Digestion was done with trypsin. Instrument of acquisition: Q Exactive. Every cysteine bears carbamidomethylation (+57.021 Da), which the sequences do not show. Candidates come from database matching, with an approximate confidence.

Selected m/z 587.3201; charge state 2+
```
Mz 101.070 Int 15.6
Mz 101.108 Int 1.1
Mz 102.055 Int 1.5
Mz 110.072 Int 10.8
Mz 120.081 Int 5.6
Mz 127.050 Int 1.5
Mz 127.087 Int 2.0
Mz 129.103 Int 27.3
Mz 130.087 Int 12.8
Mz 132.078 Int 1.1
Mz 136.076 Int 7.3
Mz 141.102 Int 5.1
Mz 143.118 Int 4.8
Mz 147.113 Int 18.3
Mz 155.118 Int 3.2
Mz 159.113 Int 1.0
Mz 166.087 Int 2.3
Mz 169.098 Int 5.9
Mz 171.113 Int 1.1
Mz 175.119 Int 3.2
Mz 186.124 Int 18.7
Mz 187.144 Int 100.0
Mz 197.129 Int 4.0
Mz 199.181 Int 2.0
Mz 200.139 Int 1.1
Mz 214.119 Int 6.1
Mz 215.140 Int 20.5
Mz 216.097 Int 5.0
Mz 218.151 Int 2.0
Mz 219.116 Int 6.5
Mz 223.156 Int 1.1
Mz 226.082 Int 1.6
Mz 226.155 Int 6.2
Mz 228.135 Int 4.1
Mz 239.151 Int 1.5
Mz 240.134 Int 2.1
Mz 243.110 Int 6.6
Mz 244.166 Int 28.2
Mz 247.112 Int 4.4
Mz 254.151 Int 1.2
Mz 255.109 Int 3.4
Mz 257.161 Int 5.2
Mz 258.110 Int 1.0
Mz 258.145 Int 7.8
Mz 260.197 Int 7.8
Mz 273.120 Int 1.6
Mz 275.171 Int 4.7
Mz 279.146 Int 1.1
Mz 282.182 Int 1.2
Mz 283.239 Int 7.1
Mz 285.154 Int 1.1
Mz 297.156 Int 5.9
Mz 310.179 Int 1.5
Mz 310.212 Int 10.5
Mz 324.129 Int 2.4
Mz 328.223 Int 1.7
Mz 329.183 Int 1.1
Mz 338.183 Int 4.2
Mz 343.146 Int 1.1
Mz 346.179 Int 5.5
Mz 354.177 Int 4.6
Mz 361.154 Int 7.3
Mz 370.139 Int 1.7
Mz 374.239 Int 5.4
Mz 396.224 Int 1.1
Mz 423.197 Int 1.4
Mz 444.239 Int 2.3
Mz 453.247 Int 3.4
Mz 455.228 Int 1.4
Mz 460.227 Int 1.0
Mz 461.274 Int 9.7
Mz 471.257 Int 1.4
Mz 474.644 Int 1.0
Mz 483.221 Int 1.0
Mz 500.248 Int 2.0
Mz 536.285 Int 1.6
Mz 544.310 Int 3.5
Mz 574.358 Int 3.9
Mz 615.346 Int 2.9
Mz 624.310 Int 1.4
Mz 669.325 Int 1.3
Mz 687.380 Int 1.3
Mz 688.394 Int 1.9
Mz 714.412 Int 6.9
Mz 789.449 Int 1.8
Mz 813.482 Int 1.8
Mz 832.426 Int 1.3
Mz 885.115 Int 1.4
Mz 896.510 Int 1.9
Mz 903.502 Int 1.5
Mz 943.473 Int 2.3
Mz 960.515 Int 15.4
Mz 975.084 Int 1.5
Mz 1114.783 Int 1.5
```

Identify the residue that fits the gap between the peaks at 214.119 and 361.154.
The distance between the peaks is 147.035, which fits the residue mass of methionine (M) with oxidation, 147.035.

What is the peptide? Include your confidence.
NVM(ox)VVAGGSVPK
Estimated confidence: 99%

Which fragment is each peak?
{"y1": 147.113, "y2": 244.166, "y6": 544.310, "y7": 615.346, "y8": 714.412, "y9": 813.482, "y10": 960.515, "b2": 214.119, "b3": 361.154, "b4": 460.227, "y1-18": 129.103, "y1-17": 130.087, "y2-18": 226.155, "b3-64": 297.156, "b3-18": 343.146, "b4-64": 396.224, "a2": 186.124, "internal-VAG": 228.135, "internal-AGGS": 273.120, "internal-VAGG": 285.154, "internal-VM(ox)V": 346.179, "K immonium": 101.108}
Likely interfering peptide: TLGNTNLSVQK (2+, m/z 587.83): b2 215.140, y2 275.171, y3 374.239, y4 461.274, y5 574.358, y6 688.394, y7 789.449